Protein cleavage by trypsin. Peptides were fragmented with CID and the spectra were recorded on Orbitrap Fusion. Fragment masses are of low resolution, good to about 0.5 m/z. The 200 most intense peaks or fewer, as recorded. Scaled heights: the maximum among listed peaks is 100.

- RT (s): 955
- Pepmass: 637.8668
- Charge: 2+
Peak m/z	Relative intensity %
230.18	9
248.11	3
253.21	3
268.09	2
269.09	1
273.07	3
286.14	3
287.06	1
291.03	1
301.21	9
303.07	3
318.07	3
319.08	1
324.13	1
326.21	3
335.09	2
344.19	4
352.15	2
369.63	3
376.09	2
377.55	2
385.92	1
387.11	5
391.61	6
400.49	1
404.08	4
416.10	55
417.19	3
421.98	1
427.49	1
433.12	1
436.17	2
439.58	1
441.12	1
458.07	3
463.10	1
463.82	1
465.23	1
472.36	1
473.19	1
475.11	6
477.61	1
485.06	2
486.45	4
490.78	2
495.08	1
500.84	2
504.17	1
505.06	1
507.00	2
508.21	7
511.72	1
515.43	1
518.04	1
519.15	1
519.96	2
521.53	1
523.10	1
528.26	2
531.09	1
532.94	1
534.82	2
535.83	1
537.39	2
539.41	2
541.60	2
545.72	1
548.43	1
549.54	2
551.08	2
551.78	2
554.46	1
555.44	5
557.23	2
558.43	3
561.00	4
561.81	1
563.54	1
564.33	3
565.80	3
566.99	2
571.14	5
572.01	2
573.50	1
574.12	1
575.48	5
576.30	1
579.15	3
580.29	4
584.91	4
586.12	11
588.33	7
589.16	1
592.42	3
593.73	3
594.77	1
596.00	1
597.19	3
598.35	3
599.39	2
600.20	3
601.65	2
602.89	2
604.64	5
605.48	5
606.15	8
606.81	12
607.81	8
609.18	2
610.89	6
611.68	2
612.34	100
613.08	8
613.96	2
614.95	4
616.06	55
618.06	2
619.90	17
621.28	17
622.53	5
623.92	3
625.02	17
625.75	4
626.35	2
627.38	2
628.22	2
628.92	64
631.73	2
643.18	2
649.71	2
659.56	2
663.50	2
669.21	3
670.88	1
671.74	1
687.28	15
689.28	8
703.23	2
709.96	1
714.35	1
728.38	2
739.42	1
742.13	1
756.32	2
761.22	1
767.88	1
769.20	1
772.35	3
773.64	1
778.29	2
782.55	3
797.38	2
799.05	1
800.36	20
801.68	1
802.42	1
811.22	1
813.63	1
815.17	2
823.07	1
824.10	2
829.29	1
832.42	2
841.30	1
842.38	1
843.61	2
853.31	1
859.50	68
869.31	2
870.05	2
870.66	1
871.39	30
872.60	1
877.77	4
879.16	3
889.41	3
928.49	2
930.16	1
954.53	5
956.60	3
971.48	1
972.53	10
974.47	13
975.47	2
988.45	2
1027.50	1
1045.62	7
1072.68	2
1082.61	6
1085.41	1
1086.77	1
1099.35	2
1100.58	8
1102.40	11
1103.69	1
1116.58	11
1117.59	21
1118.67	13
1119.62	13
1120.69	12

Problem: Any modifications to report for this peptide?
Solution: Yes, namely a TMT 6/10/11-plex tag on the N-terminus and acetylation on K3.

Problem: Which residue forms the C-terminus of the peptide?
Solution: It is arginine (R).

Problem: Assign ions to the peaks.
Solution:
y2 303.07
y3 404.08
y4 475.11
y5 588.33
y6 689.28
y7 859.50
y8 974.47
b1 301.21
b2 416.10
b3 586.12
b4 687.28
b5 800.36
b6 871.39
b7 972.53
b8 1100.58
y3-NH3 387.11
b4-H2O 669.21
b7-H2O 954.53
b8-H2O 1082.61
a1 273.07
prec-H2O++ 628.92
b2 iso1 417.19
y5 iso1 589.16
y8 iso1 975.47

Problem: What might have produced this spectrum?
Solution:
1. [+229.1629]-ADK[+42.0106]TLATQR (prob. 0.99)

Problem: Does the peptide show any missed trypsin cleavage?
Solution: No missed sites.